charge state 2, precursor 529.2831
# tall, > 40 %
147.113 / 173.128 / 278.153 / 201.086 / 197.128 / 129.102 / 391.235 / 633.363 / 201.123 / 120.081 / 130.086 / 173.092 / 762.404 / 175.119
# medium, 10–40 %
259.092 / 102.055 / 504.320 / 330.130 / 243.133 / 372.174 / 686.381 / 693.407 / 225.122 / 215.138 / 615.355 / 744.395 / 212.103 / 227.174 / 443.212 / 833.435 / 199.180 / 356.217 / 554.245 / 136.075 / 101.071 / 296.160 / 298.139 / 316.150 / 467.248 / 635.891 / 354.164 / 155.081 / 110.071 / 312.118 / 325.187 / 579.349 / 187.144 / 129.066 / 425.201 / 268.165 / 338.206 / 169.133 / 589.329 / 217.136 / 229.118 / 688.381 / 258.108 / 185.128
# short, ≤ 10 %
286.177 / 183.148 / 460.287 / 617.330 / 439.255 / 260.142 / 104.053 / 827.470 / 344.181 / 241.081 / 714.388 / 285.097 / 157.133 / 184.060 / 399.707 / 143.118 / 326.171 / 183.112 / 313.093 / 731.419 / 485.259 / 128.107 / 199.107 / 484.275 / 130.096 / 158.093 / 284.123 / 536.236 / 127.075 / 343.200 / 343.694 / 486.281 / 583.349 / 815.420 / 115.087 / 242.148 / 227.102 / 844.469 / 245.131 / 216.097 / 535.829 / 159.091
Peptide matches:
1. (pyro)-QLAEEILMK [0.99]
PTMs: cyclisation to pyroglutamate on the N-terminus; Chemical formula: C47H80N10O15S; Cleavages seen: 7 of 8; Measured neutral mass: 1056.552 Da
What each peak is: y1 = 147.113, y2 = 278.153, a2 = 197.128, y1-H2O = 129.102, y3 = 391.235, y5 = 633.363, y1-NH3 = 130.086, y6 = 762.404, imm. E = 102.055, y4 = 504.320, AEE internal = 330.130, EEI internal = 372.174, b2 = 225.122, y5-H2O = 615.355, y6-H2O = 744.395, LAEE internal = 443.212, y7 = 833.435, EIL internal = 356.217, b5 = 554.245, imm. Q = 101.071, b3 = 296.160, EEI-H2O internal = 354.164, AEE-H2O internal = 312.118, b4 = 425.201, a3 = 268.165, EIL-H2O internal = 338.206, y2-H2O = 260.142, imm. M = 104.053, EEIL internal = 485.259, b5-H2O = 536.236

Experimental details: Sample: Homo sapiens. Shotgun proteomics response profiling of colon carcinoma cell lines treated with anticancer metallodrugs, to infer global mechanisms of action by functional protein groups. This subset holds cytoplasmic proteome runs of SW480 cells treated with the ruthenium-containing drug KP1537, in three replicates with two injections each. Sample conditions: strain: SW480; material: colon carcinoma cells; treatment: KP1537; extract: cytoplasmic fraction; method: shotgun LC-MS/MS, Q Exactive. The proteins underwent trypsin digestion. Spectra were acquired by HCD fragmentation.